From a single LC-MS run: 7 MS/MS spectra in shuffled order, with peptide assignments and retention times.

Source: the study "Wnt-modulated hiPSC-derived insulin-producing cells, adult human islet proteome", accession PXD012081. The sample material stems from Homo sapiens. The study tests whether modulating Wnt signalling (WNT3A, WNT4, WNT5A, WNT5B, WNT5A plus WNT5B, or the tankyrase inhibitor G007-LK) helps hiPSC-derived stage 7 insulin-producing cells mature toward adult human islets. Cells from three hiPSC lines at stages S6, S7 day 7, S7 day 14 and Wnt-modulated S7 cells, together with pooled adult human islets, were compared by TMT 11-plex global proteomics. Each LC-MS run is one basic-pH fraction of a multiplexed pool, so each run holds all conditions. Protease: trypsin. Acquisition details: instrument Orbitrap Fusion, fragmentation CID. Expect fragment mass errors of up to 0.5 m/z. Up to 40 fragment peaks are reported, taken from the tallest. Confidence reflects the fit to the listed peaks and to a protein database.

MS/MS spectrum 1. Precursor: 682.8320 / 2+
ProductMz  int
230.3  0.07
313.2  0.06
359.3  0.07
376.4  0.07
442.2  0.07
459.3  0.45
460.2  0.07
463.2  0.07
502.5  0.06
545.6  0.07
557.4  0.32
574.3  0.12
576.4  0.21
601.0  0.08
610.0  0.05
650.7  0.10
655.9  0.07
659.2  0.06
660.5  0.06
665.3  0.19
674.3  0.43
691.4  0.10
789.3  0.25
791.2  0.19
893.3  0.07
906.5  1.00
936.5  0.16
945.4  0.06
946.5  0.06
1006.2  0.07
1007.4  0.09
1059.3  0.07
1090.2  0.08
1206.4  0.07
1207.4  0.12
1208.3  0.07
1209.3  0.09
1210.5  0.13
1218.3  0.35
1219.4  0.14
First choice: (+229.16)-LTTDMDPSQQ
Assignment confidence: 0.99
Lower-ranked matches: none
Fragment ions: [(459.3, "y4+"), (574.3, "y5+"), (545.6, "b3+"), (660.5, "b4+"), (791.2, "b5+"), (906.5, "b6+"), (1218.3, "b9+"), (442.2, "y4-NH3+"), (674.3, "precursor-H2O++"), (460.2, "y4+ isotope"), (1219.4, "b9+ isotope")]
Recorded at 52.3 min

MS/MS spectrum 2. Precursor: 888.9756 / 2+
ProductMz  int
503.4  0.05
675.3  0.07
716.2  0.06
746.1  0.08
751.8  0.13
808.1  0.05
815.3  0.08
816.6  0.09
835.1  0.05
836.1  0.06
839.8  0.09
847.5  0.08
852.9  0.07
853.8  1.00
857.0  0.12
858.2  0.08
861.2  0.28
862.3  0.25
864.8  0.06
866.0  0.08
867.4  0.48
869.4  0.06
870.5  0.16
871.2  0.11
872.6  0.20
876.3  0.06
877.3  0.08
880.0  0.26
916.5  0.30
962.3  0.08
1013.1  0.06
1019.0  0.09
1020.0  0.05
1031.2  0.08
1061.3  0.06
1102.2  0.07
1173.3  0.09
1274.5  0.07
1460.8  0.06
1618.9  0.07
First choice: (+229.16)-SWTAADTVAQITQR
Assignment confidence: 0.99
Lower-ranked matches: none
Fragment ions: [(716.2, "y6+"), (815.3, "y7+"), (916.5, "y8+"), (1031.2, "y9+"), (1173.3, "y11+"), (1274.5, "y12+"), (675.3, "b4+"), (746.1, "b5+"), (861.2, "b6+"), (962.3, "b7+"), (1061.3, "b8+"), (880.0, "precursor-H2O++")]
Recorded at 102.3 min

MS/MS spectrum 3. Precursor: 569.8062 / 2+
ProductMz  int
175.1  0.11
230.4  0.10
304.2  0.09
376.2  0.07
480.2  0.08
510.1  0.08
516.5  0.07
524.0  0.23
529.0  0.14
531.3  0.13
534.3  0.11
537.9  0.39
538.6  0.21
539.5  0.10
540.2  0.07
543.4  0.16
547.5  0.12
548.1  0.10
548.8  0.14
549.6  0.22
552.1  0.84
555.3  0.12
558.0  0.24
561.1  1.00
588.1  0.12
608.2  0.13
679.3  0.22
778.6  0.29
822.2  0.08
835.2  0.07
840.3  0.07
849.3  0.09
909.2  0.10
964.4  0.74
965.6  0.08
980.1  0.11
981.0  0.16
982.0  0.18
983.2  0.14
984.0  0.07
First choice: (+229.16)-SYQAVADR
Assignment confidence: 0.99
Lower-ranked matches: none
Fragment ions: [(175.1, "y1+"), (531.3, "y5+"), (822.2, "y7+"), (480.2, "b2+"), (608.2, "b3+"), (679.3, "b4+"), (778.6, "b5+"), (849.3, "b6+"), (964.4, "b7+"), (561.1, "precursor-H2O++")]
Recorded at 22.4 min

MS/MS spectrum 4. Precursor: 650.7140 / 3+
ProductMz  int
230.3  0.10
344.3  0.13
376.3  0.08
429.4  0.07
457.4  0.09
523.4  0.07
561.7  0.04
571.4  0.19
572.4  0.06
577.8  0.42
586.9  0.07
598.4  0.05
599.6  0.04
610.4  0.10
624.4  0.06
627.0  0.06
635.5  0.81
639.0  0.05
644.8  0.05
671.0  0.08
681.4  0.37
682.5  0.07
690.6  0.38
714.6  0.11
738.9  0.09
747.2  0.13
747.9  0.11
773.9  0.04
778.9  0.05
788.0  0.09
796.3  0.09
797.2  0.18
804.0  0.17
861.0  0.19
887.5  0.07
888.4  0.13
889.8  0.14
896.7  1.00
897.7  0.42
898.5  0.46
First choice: (+229.16)-NINPEK(+229.16)DASFK(+229.16)
Assignment confidence: 0.99
Lower-ranked matches: none
Fragment ions: [(376.3, "y1+"), (523.4, "y2+"), (610.4, "y3+"), (681.4, "y4+"), (690.6, "y8++"), (747.9, "y9++"), (804.0, "y10++"), (344.3, "b1+"), (457.4, "b2+"), (571.4, "b3+"), (635.5, "b7++"), (671.0, "b8++"), (714.6, "b9++"), (788.0, "b10++"), (429.4, "a2+"), (577.8, "b6++ or y6++"), (738.9, "y9-NH3++ or y9-H2O++"), (644.8, "precursor-H2O+++"), (572.4, "b3+ isotope"), (682.5, "y4+ isotope")]
Recorded at 63.4 min

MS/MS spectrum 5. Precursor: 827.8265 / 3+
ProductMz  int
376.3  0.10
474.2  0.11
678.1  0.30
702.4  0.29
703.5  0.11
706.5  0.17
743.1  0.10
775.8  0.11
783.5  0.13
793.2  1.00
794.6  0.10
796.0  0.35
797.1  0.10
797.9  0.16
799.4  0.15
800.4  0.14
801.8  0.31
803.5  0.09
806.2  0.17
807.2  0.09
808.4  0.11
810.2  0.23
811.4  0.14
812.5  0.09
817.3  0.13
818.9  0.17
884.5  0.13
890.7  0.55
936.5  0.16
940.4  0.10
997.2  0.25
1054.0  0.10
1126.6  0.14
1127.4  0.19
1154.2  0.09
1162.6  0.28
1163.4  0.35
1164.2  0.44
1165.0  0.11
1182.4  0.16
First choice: (+229.16)-GPQVSGELK(+229.16)GPGVDVNLK(+229.16)
Assignment confidence: 0.99
Lower-ranked matches: none
Fragment ions: [(376.3, "y1+"), (702.4, "y4+"), (817.3, "y5+"), (1127.4, "y9+"), (743.1, "y10++"), (799.4, "y11++"), (936.5, "y14++"), (884.5, "b7+"), (678.1, "b9++"), (706.5, "b10++"), (783.5, "b12++"), (890.7, "b14++"), (940.4, "b15++"), (997.2, "b8+ or b16++"), (703.5, "y4+ isotope")]
Recorded at 115.4 min

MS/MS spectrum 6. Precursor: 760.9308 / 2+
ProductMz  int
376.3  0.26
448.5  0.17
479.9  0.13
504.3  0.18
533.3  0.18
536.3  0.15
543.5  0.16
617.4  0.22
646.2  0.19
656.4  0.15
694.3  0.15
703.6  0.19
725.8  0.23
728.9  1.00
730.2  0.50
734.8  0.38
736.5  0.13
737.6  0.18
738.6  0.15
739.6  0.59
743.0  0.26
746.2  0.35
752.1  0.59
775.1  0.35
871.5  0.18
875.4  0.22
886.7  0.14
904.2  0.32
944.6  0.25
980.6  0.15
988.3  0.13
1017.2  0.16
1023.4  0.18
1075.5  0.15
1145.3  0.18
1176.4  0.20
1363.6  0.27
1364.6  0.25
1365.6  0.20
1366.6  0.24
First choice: (+229.16)-DTSLEELQK(+229.16)
Assignment confidence: 0.99
Lower-ranked matches: none
Fragment ions: [(376.3, "y1+"), (504.3, "y2+"), (617.4, "y3+"), (746.2, "y4+"), (875.4, "y5+"), (988.3, "y6+"), (1075.5, "y7+"), (1176.4, "y8+"), (533.3, "b3+"), (646.2, "b4+"), (775.1, "b5+"), (904.2, "b6+"), (1017.2, "b7+"), (1145.3, "b8+"), (752.1, "precursor-H2O++")]
Recorded at 62.8 min

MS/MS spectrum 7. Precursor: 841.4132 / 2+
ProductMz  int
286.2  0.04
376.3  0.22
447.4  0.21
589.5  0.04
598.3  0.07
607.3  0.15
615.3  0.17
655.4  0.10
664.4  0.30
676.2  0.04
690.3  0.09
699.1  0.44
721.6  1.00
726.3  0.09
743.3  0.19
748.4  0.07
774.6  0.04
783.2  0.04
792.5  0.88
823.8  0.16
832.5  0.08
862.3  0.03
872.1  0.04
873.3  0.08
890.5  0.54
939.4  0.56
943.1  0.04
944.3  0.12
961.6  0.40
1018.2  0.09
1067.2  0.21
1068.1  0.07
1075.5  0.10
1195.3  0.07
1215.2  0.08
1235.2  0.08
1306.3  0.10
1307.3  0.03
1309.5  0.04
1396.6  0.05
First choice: (+42.01)-GSVSNQQFAGGC(+57.02)AK(+229.16)
Assignment confidence: 0.99
Lower-ranked matches: none
Fragment ions: [(376.3, "y1+"), (447.4, "y2+"), (607.3, "y3+"), (664.4, "y4+"), (721.6, "y5+"), (792.5, "y6+"), (939.4, "y7+"), (1309.5, "y10+"), (655.4, "y10++"), (1396.6, "y11+"), (699.1, "y11++"), (748.4, "y12++"), (286.2, "b3+"), (615.3, "b6+"), (743.3, "b7+"), (890.5, "b8+"), (961.6, "b9+"), (1018.2, "b10+"), (1075.5, "b11+"), (1306.3, "b13+"), (589.5, "y3-H2O+"), (774.6, "y6-H2O+"), (598.3, "b6-NH3+"), (726.3, "b7-NH3+"), (873.3, "b8-NH3+"), (944.3, "b9-NH3+"), (832.5, "precursor-H2O++"), (1307.3, "b13+ isotope")]
Recorded at 38.0 min